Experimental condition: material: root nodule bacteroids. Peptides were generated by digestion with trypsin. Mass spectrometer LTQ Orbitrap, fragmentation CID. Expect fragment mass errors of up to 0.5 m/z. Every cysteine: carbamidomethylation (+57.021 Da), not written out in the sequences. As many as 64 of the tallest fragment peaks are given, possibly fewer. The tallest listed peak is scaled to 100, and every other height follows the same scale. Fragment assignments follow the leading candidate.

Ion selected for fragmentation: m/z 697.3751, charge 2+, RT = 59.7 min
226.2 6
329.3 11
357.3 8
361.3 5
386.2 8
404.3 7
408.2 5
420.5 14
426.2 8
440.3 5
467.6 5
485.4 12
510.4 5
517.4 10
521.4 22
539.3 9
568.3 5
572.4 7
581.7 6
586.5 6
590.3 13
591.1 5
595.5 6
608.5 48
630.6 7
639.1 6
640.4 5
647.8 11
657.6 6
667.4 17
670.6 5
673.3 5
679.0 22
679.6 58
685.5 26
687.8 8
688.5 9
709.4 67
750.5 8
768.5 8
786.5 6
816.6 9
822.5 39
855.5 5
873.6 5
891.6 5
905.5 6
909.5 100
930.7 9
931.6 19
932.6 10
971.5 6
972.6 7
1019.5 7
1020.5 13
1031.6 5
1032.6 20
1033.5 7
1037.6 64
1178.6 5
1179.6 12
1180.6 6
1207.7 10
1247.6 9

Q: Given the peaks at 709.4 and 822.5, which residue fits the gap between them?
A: That is a gap of 113.1, so it matches leucine or isoleucine (L/I) (residue mass 113.1).

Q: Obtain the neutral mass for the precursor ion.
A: 1392.736 Da, calculated as (m/z − 1.00728) × 2.

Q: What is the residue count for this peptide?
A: 13 residues.

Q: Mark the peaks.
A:
420.5 → y3 +CLK
521.4 → y4 +T
608.5 → y5 +S
709.4 → y6 +T
822.5 → y7 +I
909.5 → y8 +S
1037.6 → y9 +Q
1207.7 → y11 +GL
647.8 → y12++ +S
357.3 → b4
485.4 → b5 +Q
572.4 → b6 +S
685.5 → b7 +I
786.5 → b8 +T
873.6 → b9 +S
1247.6 → b12 +TCL
590.3 → y5-H2O
891.6 → y8-H2O
1019.5 → y9-H2O
1020.5 → y9-NH3
226.2 → b3-H2O
667.4 → b7-H2O
768.5 → b8-H2O
855.5 → b9-H2O
329.3 → a4
688.5 → prec-H2O++

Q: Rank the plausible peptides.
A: VSGLQSITSTCLK [99%]

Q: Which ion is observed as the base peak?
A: The peak at m/z 909.5 is assigned to y8, which represents the last 8 residues (SITSTCLK), charge 1+.

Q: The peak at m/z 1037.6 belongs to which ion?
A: At m/z 1037.6 the ion is y9, which denotes the last 9 residues (QSITSTCLK), charge 1+.